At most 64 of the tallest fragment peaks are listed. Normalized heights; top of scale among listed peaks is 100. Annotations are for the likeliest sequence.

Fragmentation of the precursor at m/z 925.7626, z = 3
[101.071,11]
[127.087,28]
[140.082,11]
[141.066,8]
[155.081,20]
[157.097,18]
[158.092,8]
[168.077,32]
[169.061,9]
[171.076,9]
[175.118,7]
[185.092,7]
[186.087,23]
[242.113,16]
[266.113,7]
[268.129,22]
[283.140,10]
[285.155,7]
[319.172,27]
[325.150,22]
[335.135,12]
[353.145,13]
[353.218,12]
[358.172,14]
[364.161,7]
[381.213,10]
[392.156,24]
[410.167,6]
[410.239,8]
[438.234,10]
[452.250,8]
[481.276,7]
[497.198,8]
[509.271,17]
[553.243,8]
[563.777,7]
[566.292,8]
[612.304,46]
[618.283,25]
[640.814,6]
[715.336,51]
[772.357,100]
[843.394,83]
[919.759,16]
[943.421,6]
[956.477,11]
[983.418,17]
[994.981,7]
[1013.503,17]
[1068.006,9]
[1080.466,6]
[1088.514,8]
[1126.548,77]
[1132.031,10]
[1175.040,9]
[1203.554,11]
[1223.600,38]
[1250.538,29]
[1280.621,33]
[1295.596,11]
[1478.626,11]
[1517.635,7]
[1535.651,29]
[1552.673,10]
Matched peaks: y1 +R = 175.118, y3 +SG = 319.172, y6 +P[Oxidation]GE = 618.283, y7 +P = 715.336, y7(2+) = 358.172, y8 +G = 772.357, y9 +A = 843.394, y10 +L = 956.477, y11 +G = 1013.503, y12 +P[Oxidation] = 1126.548, y12(2+) = 563.777, y13 +P = 1223.600, y13(2+) = 612.304, y14 +G = 1280.621, y14(2+) = 640.814, y21(2+) = 994.981, y25(2+) = 1175.040, y26(2+) +G = 1203.554, y28(2+) +PS = 1295.596, b2 +QG = 186.087, b3 +P = 283.140, b10 = 943.421, b17 = 1552.673, b2-H2O = 168.077, b2-NH3 = 169.061, b3-NH3 = 266.113, b4-NH3 = 353.145, b5-NH3 = 410.167, b6-NH3 = 497.198, b11-NH3 = 983.418, b12-NH3 = 1080.466, b14-NH3 = 1250.538, b16-NH3 = 1478.626, b17-NH3 = 1535.651, a1 = 101.071, a2 = 158.092, precursor-H2O(3+) = 919.759, int(GP-CO) = 127.087, int(GP) = 155.081, int(PS-CO) = 157.097, int(P[Oxidation]G) = 171.076, int(PS) = 185.092, int(GPS) = 242.113, int(GPP[Oxidation]) = 268.129, int(GPP[Oxidation]G) = 325.150, int(PP[Oxidation]GL) = 381.213, int(PP[Oxidation]GLA) = 452.250, int(PP[Oxidation]GLAG) = 509.271, int(PP[Oxidation]GPMG) = 553.243
Interpretation: QGPSGSSGERGPP[Oxidation]GPMGPP[Oxidation]GLAGPP[Oxidation]GESGR (more likely than not)
Observed mass: 2774.266 Da

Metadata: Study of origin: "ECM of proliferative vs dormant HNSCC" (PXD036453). The study covers Homo sapiens and Mus musculus. Tumors mechanically disrupted, decellularized by sequential buffer extraction (CNCS kit) to enrich insoluble ECM; reduced (DTT), alkylated, PNGaseF-deglycosylated, Lys-C/trypsin digested, desalted; label-free LC-MS/MS on Orbitrap. Sample details: strain: HEp3; material: tumor xenograft; health: head and neck squamous cell carcinoma; tumor state: proliferative; extract: decellularized ECM-enriched insoluble fraction. Digestion: trypsin. MS/MS acquired on LTQ Orbitrap Velos.